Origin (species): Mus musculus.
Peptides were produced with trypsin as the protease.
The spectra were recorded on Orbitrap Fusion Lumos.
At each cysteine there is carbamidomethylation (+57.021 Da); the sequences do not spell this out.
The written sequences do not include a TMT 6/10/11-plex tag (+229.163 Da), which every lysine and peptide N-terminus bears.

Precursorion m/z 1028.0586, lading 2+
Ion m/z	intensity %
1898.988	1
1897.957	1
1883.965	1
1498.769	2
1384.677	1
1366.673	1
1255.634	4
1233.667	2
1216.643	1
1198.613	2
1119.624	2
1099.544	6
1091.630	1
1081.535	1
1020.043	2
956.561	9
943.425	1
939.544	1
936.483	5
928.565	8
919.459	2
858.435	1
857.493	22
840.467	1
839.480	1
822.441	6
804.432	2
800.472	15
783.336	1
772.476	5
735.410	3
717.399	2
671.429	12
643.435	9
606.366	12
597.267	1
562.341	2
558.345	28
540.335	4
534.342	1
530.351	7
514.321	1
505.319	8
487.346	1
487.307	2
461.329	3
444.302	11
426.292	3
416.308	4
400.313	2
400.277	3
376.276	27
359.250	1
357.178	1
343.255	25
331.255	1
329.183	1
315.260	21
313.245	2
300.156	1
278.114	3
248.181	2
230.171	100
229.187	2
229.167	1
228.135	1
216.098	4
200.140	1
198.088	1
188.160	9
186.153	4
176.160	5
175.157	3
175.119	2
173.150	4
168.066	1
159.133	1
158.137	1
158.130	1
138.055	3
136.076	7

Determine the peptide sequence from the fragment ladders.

In neutral form, the 2+ precursor at m/z 1028.0586 has a mass of 2054.103 Da.

In the y series, reading runs from the C-terminus and begins at water plus a proton (19.018):
y1 376.276: +357.258 = K(+229.16)
y2 505.319: +129.043 = E
y3 606.366: +101.047 = T
y4 735.410: +129.044 = E
y5 822.441: +87.031 = S
y6 936.483: +114.042 = N
y7 1099.544: +163.061 = Y
y8 1198.613: +99.069 = V
y9 1255.634: +57.021 = G
y10 1384.677: +129.043 = E
What remains between the final y ion and the whole peptide (MH+)? 670.43 = unidentified residues

b series, N-terminal end first, starting from the mass of a proton (1.007):
b1 343.255: +342.248 = L/I with the terminal +229.16
b2 444.302: +101.047 = T
b3 558.345: +114.043 = N
b4 671.429: +113.084 = L/I
b5 800.472: +129.043 = E
b6 857.493: +57.021 = G
b7 956.561: +99.068 = V
b8 1119.624: +163.063 = Y
b9 1233.667: +114.043 = N

LTNLEGVYNSETEK is the matched peptide, and its calculated mass is 2054.094 Da. Telling L from I takes more than these masses.

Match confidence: 0.99
Fragment annotation:
376.276,y1
505.319,y2
606.366,y3
735.410,y4
822.441,y5
936.483,y6
1099.544,y7
1198.613,y8
1255.634,y9
1384.677,y10
343.255,b1
444.302,b2
558.345,b3
671.429,b4
800.472,b5
857.493,b6
956.561,b7
1119.624,b8
1233.667,b9
359.250,y1-NH3
487.307,y2-H2O
717.399,y4-H2O
804.432,y5-H2O
919.459,y6-NH3
1081.535,y7-H2O
1366.673,y10-H2O
426.292,b2-H2O
540.335,b3-H2O
839.480,b6-H2O
840.467,b6-NH3
1216.643,b9-NH3
315.260,a1
416.308,a2
530.351,a3
643.435,a4
772.476,a5
928.565,a7
1091.630,a8
198.088,int TN-H2O
200.140,int NL-CO
216.098,int TN
228.135,int NL
278.114,int YN
300.156,int LEG
329.183,int TNL
357.178,int NLE
136.076,imm(Y)
230.171,cleaved tag